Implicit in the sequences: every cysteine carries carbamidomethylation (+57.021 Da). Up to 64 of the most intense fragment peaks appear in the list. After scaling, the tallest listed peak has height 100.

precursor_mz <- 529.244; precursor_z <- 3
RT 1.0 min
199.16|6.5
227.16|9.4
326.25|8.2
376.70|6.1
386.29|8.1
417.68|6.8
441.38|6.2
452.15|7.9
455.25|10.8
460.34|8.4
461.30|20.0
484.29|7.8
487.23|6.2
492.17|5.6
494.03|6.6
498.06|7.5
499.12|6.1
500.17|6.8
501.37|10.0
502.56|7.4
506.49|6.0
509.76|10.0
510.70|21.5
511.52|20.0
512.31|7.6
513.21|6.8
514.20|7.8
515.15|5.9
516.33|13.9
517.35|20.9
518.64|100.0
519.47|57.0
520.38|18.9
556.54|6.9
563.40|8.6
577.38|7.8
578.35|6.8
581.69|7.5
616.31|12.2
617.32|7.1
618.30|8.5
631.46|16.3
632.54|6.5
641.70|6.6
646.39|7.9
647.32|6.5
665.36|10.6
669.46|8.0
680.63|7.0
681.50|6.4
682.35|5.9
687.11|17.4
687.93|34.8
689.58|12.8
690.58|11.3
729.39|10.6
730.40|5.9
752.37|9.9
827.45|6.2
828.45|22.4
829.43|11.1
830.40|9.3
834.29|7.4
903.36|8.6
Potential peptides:
* HYLSDAFSFGGEQK (0.99)
PTMs: none | Chemical formula: C72H100N18O23 | Explained intensity: 12% | Bonds covered: 5 of 13 | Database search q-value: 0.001 | Observed mass: 1584.710 Da | Order taken from the database: H1-S4, A6-F7, F9-G10, G11-K14
Peak identities:
- 461.30: y4
- 665.36: y6
- 752.37: y7
- 376.70: y7²⁺
- 501.37: b4
- 616.31: b5
- 417.68: b7²⁺
- 563.40: b10²⁺
- 386.29: a3

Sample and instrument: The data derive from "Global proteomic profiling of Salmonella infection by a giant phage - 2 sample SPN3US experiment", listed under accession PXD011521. The proteins underwent trypsin digestion. What were the spectra measured on? LTQ Orbitrap Velos. Fragments were measured at unit resolution, so match them within 0.5 m/z.